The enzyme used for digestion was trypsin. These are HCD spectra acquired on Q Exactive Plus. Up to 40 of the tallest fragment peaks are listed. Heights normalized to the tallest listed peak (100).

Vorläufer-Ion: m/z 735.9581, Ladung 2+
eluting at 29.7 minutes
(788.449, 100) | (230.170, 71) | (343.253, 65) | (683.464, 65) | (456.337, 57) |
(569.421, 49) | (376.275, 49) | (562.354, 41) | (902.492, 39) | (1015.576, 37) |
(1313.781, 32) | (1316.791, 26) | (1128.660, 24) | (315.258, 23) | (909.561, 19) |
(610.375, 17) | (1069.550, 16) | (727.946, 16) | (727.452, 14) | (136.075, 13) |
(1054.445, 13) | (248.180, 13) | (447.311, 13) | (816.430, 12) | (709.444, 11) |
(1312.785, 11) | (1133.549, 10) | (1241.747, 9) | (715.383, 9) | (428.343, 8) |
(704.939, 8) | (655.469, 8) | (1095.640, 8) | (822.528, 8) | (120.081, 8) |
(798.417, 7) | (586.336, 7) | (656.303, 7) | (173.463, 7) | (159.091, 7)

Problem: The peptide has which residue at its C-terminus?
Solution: Residue: lysine (K).

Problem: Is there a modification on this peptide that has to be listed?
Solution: Yes, the peptide bears a TMT 6/10/11-plex tag on the N-terminus and a TMT 6/10/11-plex tag on K8.

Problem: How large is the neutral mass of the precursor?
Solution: The m/z less the proton mass (1.00728), all multiplied by 2, is 1469.902 Da.

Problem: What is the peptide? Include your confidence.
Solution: [TMT6plex]-LILNPEWK[TMT6plex] [0.99]

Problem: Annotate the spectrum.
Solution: y4 788.449 | tag ion 230.170 | b1 343.253 | b4 683.464 | b2 456.337 | b3 569.421 | y1 376.275 | y2 562.354 | y5 902.492 | y6 1015.576 | y7 1128.660 | a1 315.258 | b6 909.561 | a2 428.343 | a4 655.469 | b7 1095.640 | imm W 159.091

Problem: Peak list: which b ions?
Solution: b1, b2, b3, b4, b6 and b7.